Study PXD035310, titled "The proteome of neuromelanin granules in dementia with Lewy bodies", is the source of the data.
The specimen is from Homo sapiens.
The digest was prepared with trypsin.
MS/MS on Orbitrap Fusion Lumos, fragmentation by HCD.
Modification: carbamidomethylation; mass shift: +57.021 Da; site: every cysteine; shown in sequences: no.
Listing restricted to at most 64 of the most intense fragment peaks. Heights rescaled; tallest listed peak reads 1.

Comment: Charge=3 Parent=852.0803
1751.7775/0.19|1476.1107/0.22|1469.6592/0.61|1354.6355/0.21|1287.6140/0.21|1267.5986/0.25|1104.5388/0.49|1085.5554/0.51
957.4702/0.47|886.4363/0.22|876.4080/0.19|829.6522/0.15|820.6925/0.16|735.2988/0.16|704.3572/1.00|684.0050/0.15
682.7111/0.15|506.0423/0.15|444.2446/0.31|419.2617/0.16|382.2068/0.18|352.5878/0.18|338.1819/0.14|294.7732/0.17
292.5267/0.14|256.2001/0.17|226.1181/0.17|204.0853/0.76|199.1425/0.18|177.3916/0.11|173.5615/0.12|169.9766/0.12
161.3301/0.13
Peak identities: no ion series assigned
Candidates: no reliable match
Measured neutral mass: 2553.219 Da